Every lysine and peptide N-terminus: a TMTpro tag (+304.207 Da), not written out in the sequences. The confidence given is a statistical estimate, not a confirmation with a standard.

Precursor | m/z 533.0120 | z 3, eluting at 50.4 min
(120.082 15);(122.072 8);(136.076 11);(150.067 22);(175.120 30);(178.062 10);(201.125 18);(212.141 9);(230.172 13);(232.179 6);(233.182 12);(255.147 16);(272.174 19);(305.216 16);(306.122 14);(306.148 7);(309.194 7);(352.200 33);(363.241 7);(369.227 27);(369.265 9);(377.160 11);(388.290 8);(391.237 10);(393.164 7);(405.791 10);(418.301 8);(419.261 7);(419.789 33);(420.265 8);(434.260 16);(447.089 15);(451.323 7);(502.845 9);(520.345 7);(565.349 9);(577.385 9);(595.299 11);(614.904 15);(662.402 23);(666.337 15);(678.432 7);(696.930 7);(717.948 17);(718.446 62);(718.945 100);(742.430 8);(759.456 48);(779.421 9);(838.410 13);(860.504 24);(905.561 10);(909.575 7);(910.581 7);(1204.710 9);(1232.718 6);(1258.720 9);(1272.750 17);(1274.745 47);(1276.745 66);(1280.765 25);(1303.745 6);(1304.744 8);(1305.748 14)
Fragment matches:
| m/z | ion |
|---|---|
| 759.46 | y7+ |
| 419.79 | b2++ |
| 352.20 | y3-NH3+ |
| 175.12 | y1+ |
| 369.23 | y3+ |
| 860.50 | y8+ |
| 662.40 | y6+ |
| 272.17 | y2+ |
| 255.15 | y2-NH3+ |
| 305.22 | tag ion |
| 614.90 | b6++ |
| 391.24 | PPPV internal |
| 565.35 | y5+ |
| 369.27 | b1++ |
| 742.43 | y7-NH3+ |
Best hit: KTPPPVPPR (prob. 0.99)
Modified residues: only the fixed ones; Elemental formula: C62[13C]14H127N15[15N]4O17; Monoisotopic mass: 1596.0008 Da; Precursor mass error: +8.3 ppm; Share of listed intensity explained: 30%; Bonds covered: 7 of 8; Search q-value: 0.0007; Order not shown by the fragments: P5-V6

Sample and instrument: This sample is of Mus musculus origin. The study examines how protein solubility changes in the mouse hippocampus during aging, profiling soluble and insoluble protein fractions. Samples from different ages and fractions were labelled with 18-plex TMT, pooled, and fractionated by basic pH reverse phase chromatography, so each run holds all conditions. Conditions of this sample: run type: fraction series; material: hippocampus; fraction: 8. For digestion, trypsin was used. Acquisition: HCD on Orbitrap Exploris 480.